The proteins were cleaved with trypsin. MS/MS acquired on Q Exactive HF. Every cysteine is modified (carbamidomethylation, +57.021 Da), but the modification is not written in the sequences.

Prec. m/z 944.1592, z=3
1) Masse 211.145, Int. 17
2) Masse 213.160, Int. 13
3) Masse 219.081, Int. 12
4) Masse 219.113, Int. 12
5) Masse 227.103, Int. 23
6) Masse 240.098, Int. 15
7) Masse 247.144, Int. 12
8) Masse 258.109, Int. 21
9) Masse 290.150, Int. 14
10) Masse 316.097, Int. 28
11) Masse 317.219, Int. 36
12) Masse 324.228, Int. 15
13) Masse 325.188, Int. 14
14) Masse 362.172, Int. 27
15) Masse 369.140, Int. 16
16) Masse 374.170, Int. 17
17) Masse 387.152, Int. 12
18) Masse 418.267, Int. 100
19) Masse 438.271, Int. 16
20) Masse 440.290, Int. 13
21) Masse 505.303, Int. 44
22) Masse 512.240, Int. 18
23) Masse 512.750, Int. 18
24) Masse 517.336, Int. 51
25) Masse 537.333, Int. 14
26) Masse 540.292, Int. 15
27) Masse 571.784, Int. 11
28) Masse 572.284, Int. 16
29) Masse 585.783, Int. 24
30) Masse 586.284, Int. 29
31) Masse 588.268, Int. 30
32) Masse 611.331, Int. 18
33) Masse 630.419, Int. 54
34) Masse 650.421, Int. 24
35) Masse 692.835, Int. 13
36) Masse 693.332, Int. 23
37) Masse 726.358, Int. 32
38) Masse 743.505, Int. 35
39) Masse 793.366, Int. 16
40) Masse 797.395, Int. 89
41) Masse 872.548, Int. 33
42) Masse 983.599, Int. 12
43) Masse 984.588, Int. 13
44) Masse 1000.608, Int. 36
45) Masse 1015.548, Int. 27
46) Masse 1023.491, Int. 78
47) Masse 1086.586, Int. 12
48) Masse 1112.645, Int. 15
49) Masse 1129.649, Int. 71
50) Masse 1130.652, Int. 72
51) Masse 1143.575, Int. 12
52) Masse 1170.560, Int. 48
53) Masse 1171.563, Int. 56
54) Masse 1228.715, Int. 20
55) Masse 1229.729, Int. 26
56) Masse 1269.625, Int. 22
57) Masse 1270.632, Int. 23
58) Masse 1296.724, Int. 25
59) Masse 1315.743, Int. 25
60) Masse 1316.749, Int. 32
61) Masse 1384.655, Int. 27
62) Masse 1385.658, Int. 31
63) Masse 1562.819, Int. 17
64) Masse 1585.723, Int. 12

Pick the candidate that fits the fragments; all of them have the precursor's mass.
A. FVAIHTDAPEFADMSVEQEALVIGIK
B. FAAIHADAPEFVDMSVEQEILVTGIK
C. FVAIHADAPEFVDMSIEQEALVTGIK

FAAIHADAPEFVDMSVEQEILVTGIK, candidate B. Totals of matched b and y ions: 2 for A, 22 for B and 5 for C.

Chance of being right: 99%
Ions assigned: [(418.267, "y4"), (797.395, "b8"), (1023.491, "b10"), (1130.652, "y10 iso1"), (1129.649, "y10"), (1171.563, "b11 iso1"), (630.419, "y6"), (517.336, "y5"), (1170.560, "b11"), (1000.608, "y9"), (317.219, "y3"), (743.505, "y7"), (872.548, "y8"), (726.358, "b7"), (1316.749, "y12 iso1"), (1385.658, "b13 iso1"), (588.268, "int. PEFVD"), (586.284, "b11²⁺ iso1"), (1384.655, "b13"), (362.172, "int. FVD"), (1229.729, "y11 iso1"), (1315.743, "y12"), (585.783, "b11²⁺"), (227.103, "int. PE"), (1270.632, "b12 iso1"), (1269.625, "b12"), (258.109, "int. EQ"), (1228.715, "y11"), (611.331, "b6"), (374.170, "int. PEF"), (369.140, "int. EQE-H2O"), (240.098, "int. EQ-H2O"), (540.292, "b5"), (290.150, "b3"), (692.835, "b13²⁺"), (213.160, "int. LV"), (219.081, "int. MS"), (387.152, "int. EQE"), (247.144, "int. FV"), (219.113, "b2")]